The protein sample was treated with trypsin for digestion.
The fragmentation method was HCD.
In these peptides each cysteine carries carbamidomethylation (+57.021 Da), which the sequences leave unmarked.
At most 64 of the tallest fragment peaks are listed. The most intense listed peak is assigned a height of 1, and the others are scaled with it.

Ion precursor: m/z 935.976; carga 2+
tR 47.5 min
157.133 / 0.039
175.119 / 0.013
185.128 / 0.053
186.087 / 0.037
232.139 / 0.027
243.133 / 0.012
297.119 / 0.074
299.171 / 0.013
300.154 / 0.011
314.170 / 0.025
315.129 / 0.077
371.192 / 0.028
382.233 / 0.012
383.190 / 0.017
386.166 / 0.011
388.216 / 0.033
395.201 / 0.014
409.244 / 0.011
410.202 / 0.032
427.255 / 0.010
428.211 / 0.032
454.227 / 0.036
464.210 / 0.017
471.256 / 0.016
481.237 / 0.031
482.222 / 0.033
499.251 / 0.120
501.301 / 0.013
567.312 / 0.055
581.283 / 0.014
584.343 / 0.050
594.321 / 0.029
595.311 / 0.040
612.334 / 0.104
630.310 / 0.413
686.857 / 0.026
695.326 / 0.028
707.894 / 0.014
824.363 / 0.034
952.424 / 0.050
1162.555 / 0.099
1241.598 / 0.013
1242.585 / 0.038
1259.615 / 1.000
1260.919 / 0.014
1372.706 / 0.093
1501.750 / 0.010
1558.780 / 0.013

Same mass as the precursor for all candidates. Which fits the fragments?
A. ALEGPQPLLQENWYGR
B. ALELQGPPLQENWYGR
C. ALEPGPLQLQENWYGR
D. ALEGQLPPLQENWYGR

ALEGQLPPLQENWYGR, option D. Matched b and y ions stand at 10 for A, 14 for B, 9 for C and 17 for D.

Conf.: 0.99
Fragment matches: a2 157.13, y1 175.12, b2 185.13, int(GQ) 186.09, y2 232.14, int(LE) 243.13, int(EGQ-H2O) 297.12, int(GQL) 299.17, int(LEG) 300.15, b3 314.17, int(EGQ) 315.13, b4 371.19, y3 395.20, int(LEGQ) 428.21, a5 471.26, b5-H2O 481.24, b5-NH3 482.22, b5 499.25, y4 581.28, a6 584.34, b6-H2O 594.32, b6-NH3 595.31, b6 612.33, y10²⁺ 630.31, y11²⁺ 686.86, y5 695.33, y6 824.36, y7 952.42, y9 1162.56, y10-H2O 1241.60, y10-NH3 1242.59, y10 1259.62, y11 1372.71